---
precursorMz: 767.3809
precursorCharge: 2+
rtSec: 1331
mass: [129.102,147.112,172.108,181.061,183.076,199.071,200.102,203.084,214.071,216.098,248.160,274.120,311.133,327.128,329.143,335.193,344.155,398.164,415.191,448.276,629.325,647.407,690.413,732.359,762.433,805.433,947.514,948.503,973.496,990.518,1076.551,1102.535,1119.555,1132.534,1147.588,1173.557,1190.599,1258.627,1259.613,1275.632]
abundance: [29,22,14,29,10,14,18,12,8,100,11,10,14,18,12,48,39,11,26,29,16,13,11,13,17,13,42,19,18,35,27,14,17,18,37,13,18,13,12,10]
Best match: SQQAEGQDAK(carb)ISTK
Confidence: strong
Not ruled out: none close
Modified residues: carbamylation on K10 | Molecular formula: C61H104N20O26 | Intensity explained: 63% | Protein match: RRM domain-containing protein (DPMN_017848, A0A9D4S7U8) | Location: 151-164 | Precursor neutral mass: 1532.747 Da
Ion assignments: 147.112 (y1) | 248.160 (y2) | 335.193 (y3) | 448.276 (y4) | 690.413 (y6) | 805.433 (y7) | 990.518 (y9) | 1119.555 (y10) | 1190.599 (y11) | 216.098 (b2) | 344.155 (b3) | 415.191 (b4) | 129.102 (y1-H2O) | 973.496 (y9-NH3) | 1102.535 (y10-NH3) | 199.071 (b2-NH3) | 327.128 (b3-NH3) | 398.164 (b4-NH3) | 172.108 (int. QA-CO) | 200.102 (int. QA) | 311.133 (int. QAE-H2O) | 329.143 (int. QAE)

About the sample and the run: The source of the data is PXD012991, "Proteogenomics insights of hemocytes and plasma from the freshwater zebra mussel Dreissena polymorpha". The sample comes from Dreissena polymorpha. Proteogenomic study of zebra mussel hemolymph combining RNA-seq-derived protein databases with shotgun proteomics to discover immune proteins in hemocytes and plasma. Four hemolymph-derived protein samples were analysed. Proteins were proteolysed with trypsin. Data acquired on Q Exactive.